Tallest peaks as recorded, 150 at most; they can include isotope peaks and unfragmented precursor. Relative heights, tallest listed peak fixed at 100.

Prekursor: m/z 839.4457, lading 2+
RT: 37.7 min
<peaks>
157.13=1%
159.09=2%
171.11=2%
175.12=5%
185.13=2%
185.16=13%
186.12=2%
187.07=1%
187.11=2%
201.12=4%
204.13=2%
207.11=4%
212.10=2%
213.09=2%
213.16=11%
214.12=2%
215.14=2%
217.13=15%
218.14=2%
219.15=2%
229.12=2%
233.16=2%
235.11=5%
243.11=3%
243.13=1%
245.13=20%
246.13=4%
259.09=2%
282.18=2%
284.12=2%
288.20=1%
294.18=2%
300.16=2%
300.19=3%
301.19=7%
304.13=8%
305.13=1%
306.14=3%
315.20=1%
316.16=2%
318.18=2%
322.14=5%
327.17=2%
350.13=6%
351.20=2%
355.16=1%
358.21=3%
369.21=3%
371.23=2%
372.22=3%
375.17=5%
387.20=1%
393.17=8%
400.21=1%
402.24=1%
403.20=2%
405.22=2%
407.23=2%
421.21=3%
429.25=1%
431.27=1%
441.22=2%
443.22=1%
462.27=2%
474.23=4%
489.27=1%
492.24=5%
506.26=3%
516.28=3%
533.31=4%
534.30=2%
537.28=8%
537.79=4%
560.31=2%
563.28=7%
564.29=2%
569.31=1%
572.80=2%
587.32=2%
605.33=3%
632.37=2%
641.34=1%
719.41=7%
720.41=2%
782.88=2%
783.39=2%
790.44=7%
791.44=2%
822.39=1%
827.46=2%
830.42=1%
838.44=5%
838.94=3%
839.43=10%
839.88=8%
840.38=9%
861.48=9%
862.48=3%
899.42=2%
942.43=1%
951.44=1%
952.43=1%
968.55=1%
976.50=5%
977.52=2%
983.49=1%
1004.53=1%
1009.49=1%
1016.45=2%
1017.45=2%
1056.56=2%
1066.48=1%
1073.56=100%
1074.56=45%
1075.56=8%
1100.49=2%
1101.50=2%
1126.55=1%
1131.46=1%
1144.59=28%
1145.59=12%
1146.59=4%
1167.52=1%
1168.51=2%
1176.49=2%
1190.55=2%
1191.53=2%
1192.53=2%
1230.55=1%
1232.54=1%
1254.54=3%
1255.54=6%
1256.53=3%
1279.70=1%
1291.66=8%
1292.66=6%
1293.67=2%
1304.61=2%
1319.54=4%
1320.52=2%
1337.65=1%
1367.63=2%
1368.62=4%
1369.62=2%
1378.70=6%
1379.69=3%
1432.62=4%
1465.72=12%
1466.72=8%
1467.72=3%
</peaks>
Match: VLSSFAPDAASVASSIR, confident, 99%
Mods: none
Matched intensity: 59%
Backbone bonds with an ion: 14 of 16
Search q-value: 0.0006
Measured neutral mass: 1676.877 Da
Termini: one end was not made by the enzyme
Order not fixed by the main ion series: V1-L2
Fragment ions: 175.12 = y1, 288.20 = y2, 462.27 = y4, 533.31 = y5, 632.37 = y6, 719.41 = y7, 790.44 = y8, 861.48 = y9, 976.50 = y10, 1073.56 = y11, 537.28 = y11++, 1144.59 = y12, 572.80 = y12++, 1291.66 = y13, 1378.70 = y14, 1465.72 = y15, 213.16 = b2, 300.19 = b3, 534.30 = b5, 605.33 = b6, 358.21 = y3-NH3, 282.18 = b3-H2O, 369.21 = b4-H2O, 516.28 = b5-H2O, 587.32 = b6-H2O, 185.16 = a2, 171.11 = internal-VA, 187.07 = internal-DA, 187.11 = internal-SV, 201.12 = internal-LS, 207.11 = internal-SF-CO, 213.09 = internal-PD, 235.11 = internal-SF, 284.12 = internal-APD, 304.13 = internal-SSF-H2O, 306.14 = internal-SFA, 322.14 = internal-SSF, 355.16 = internal-APDA, 393.17 = internal-SSFA, 403.20 = internal-SFAP, 305.13 = internal-SSF-H2O isotope, 537.79 = y11++ isotope, 720.41 = y7 isotope, 791.44 = y8 isotope, 862.48 = y9 isotope, 1074.56 = y11 isotope, 1075.56 = y11 2nd isotope, 1145.59 = y12 isotope, 1292.66 = y13 isotope, 1293.67 = y13 2nd isotope, 1466.72 = y15 isotope, 1467.72 = y15 2nd isotope

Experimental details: Material from Nicotiana benthamiana was analysed. Recorded for this sample: material: leaf; treatment: biotin labelling; time: 2 h; extract: streptavidin enrichment of biotinylated proteins. The enzyme used for digestion was trypsin. Which instrument and fragmentation? Q Exactive and HCD.